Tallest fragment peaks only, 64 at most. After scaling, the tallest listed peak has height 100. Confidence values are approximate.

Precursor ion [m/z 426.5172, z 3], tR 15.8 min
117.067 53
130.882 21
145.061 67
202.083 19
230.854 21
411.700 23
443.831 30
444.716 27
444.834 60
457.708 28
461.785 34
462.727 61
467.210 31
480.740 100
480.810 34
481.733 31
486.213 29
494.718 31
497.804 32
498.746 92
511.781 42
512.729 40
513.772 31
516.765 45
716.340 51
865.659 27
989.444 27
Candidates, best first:
1. SGGSGSESDHTTR - 90%
Modified residues: none; Theoretical neutral mass: 1276.5280 Da; Mass error: +1.4 ppm; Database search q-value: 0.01; Source protein: Segment polarity protein dishevelled homolog DVL-3 (DVL3, Q92997)
Labelled peaks: 145.061: b2+, 117.067: a2+, 716.340: y6+, 486.213: y9-H2O++, 457.708: y8-H2O++, 989.444: y9+, 202.083: b3+

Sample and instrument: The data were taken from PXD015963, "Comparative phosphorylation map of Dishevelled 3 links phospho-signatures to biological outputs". Origin (species): Homo sapiens. Sample details: strain: HEK293T; material: cells, anti-FLAG immunoprecipitate (DVL3 gel band); genotype: FLAG-DVL3 overexpression; treatment: RIPK4 co-expression; extract: unenriched digest. Peptides were generated by digestion with trypsin. Tandem mass spectra were obtained on LTQ Orbitrap Elite by means of HCD fragmentation.